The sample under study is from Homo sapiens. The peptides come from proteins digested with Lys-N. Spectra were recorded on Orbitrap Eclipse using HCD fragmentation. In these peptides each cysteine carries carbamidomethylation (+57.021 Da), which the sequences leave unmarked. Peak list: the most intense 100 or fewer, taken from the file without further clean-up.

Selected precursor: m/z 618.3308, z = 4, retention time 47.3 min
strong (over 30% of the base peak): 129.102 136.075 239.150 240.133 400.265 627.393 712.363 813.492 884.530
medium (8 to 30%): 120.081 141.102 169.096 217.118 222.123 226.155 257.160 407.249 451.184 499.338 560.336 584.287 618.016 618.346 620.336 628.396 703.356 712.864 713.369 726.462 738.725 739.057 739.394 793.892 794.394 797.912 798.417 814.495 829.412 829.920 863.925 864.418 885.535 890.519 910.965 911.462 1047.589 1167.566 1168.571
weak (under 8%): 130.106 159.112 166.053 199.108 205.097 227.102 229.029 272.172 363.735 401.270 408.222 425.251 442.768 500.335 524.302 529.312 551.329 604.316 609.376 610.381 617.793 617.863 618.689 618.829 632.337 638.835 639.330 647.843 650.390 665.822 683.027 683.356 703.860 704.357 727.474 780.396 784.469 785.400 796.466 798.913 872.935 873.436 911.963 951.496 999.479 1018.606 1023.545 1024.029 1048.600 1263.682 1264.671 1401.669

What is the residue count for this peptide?
It has 22 residues.

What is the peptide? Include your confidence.
KQPAPKPEPSFSEYASVQVPRK (prob. 0.99)

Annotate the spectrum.
120.081 [b2-H2O²⁺], 129.102 [y1-H2O], 130.106 [y1-H2O iso1], 136.075 [immonium Y], 169.096 [b3-NH3²⁺], 199.108 [PE-CO internal], 226.155 [PK internal], 227.102 [PE internal], 239.150 [b2-H2O], 240.133 [b2-NH3], 257.160 [b2], 363.735 [y6²⁺], 400.265 [y3], 401.270 [y3 iso1], 407.249 [y7²⁺], 408.222 [b4-NH3], 425.251 [b4], 442.768 [y8²⁺], 451.184 [SFSE internal], 499.338 [y4], 524.302 [y9²⁺], 620.336 [PAPKPE internal], 627.393 [y5], 628.396 [y5 iso1], 632.337 [y11²⁺], 638.835 [b12-H2O²⁺], 647.843 [b12²⁺], 650.390 [b6], 703.356 [b13-H2O²⁺], 703.860 [b13-H2O²⁺ iso1], 704.357 [b13-H2O²⁺ iso2], 712.363 [b13²⁺], 712.864 [b13²⁺ iso1], 713.369 [b13²⁺ iso2], 726.462 [y6], 738.725 [y20³⁺], 739.057 [y20³⁺ iso1], 739.394 [y20³⁺ iso2], 793.892 [b14²⁺], 794.394 [b14²⁺ iso1], 796.466 [y7-NH3], 797.912 [y14²⁺], 798.417 [y14²⁺ iso1], 798.913 [y14²⁺ iso2], 813.492 [y7], 814.495 [y7 iso1], 829.412 [b15²⁺], 829.920 [b15²⁺ iso1], 863.925 [b16-H2O²⁺], 872.935 [b16²⁺], 873.436 [b16²⁺ iso1], 884.530 [y8], 885.535 [y8 iso1], 910.965 [y16²⁺], 911.462 [y16²⁺ iso1], 911.963 [y16²⁺ iso2], 1023.545 [y18²⁺], 1047.589 [y9], 1048.600 [y9 iso1], 1263.682 [y11]

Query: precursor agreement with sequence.
The calculated m/z comes out at 618.3327, for an error of -3.0 ppm.

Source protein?
Tyrosine-protein phosphatase non-receptor type substrate 1 (SIRPA, P78324), residues 483 to 504.